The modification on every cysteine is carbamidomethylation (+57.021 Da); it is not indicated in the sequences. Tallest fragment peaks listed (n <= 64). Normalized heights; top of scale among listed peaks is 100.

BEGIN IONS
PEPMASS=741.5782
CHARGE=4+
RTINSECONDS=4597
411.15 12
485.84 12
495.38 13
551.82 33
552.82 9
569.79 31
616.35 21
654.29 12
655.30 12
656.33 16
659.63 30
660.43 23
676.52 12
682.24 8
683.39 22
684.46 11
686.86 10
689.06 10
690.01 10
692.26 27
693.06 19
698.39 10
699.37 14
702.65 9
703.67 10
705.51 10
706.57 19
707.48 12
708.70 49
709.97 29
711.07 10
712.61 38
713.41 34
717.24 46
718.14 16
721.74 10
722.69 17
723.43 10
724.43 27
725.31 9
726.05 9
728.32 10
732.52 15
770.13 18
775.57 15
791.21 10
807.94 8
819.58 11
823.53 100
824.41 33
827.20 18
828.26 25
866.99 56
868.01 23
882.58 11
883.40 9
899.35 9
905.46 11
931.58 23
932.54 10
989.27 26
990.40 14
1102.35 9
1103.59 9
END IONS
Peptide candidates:
1. TPQSLEMMAIESPPPSEPAAAECQS[+79.9663]PK (confidence 0.90)
PTMs: phosphorylation on S25; Elemental formula: C121H196N31O47PS3; Calculated monoisotopic mass: 2962.2800 Da; Explained intensity: 35%; Cleavages seen: 9 of 26; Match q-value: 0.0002; From protein: Caskin-1 (Caskin1, Q6P9K8); Species: Mus musculus; Neutral mass: 2962.284 Da; Residues whose order the peaks leave open: T1-E6, M7-I10, P14-E17, P18-A20, E22-Q24, S25-K27
Annotated peaks: 411.15 y3 +S[+79.9663]PK, 828.26 y6 +ECQ, 899.35 y7 +A, 569.79 y10++ +PAA, 823.53 y15++, 866.99 y16++ +S, 931.58 y17++ +E, 656.33 b6, 551.82 b10++, 708.70 b13++ +ESP, 682.24 y5-NH3, 699.37 y5 or b13-H2O++, 717.24 precursor-H3PO4++++

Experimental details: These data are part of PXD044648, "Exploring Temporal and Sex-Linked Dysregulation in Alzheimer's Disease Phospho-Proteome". The sample was taken from Mus musculus. Conditions of this sample: material: hippocampus; time: 9 months of age; extract: TiO2-enriched phosphopeptides. Peptides were produced with trypsin as the protease. Fragmentation by CID; spectra measured on LTQ Orbitrap Elite. Fragments were measured at unit resolution, so match them within 0.5 m/z.